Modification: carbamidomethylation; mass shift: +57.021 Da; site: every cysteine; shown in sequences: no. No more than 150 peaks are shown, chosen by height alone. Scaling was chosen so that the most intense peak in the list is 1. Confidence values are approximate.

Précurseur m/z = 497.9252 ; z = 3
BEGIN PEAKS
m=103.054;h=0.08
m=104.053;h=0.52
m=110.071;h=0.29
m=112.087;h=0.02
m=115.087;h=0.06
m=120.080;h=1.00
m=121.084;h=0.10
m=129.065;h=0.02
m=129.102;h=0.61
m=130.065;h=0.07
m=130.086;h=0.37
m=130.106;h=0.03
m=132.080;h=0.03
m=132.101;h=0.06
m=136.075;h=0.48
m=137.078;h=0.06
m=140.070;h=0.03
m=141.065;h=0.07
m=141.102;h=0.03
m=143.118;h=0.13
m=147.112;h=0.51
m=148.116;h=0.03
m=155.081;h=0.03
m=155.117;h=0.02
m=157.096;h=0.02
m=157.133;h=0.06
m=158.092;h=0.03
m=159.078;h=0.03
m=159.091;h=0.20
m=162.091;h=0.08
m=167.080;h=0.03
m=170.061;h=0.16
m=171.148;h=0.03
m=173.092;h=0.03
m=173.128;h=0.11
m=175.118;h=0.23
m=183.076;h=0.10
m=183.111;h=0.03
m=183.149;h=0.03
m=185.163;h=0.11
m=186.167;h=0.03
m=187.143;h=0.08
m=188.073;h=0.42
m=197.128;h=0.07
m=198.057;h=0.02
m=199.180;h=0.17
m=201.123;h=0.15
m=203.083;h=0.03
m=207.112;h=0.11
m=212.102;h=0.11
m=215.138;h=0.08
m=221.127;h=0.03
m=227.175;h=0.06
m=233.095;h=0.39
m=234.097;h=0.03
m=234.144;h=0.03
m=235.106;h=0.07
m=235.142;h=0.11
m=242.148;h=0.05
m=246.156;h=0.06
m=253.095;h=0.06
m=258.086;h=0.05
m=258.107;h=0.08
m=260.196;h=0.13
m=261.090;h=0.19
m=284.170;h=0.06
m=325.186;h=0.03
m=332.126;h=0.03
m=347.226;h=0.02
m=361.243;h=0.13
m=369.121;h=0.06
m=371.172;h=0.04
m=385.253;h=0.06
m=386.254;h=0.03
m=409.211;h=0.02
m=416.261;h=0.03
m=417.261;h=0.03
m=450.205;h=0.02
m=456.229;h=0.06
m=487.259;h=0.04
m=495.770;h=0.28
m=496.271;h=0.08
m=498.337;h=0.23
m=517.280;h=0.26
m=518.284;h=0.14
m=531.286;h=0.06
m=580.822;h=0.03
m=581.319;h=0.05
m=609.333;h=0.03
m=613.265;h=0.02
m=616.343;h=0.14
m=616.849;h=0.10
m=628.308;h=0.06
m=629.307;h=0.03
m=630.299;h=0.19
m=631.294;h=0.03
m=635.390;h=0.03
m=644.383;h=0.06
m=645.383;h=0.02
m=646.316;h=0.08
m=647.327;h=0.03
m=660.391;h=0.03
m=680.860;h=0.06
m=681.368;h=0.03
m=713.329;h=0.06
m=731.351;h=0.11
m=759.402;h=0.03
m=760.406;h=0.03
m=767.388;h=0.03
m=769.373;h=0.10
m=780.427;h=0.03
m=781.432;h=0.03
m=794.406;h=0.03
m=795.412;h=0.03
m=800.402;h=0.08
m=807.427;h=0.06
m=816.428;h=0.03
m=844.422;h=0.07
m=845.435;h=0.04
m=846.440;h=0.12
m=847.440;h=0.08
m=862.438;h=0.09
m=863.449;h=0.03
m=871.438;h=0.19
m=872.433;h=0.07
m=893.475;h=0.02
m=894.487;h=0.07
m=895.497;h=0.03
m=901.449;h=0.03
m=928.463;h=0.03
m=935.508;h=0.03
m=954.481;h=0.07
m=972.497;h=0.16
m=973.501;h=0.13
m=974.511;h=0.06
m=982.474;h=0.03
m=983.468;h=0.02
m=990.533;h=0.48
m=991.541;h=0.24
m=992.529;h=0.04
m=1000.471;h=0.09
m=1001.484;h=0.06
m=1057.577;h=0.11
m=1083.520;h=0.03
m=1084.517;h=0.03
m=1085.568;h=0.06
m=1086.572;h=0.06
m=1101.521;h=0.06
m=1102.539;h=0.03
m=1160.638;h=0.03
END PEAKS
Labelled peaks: 104.053 [immonium M], 112.087 [immonium R-NH3], 120.080 [immonium F], 121.084 [immonium F iso1], 129.102 [y1-H2O], 130.086 [y1-NH3], 130.106 [y1-H2O iso1], 147.112 [y1], 148.116 [y1 iso1], 233.095 [a2], 234.097 [a2 iso1], 242.148 [internal AGL], 258.107 [internal EAG], 260.196 [y2], 261.090 [b2], 325.186 [internal LPN], 332.126 [b3], 361.243 [y3], 487.259 [y8-NH3++], 495.770 [y8++], 496.271 [y8++ iso1], 580.822 [y10++], 616.343 [y11++], 616.849 [y11++ iso1], 630.299 [internal PNRFD], 680.860 [y12++], 713.329 [b7], 893.475 [y7], 990.533 [y8], 991.541 [y8 iso1], 1160.638 [y10]
Peptide call: MEAGLPNRFDTLK (confidence 0.99)
Modifications: none
Explained intensity: 41%
Backbone bonds with an ion: 9 of 12
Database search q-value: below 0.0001

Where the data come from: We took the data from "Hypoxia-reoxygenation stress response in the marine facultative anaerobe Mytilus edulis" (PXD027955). The sample is from Mytilus edulis. Conditions of this sample: material: digestive gland mitochondria; extract: phosphoprotein enrichment; treatment: hypoxia-reoxygenation (10 min anoxia, 15 min reoxygenation). The peptides come from proteins digested with trypsin. The measurements were made on Q Exactive.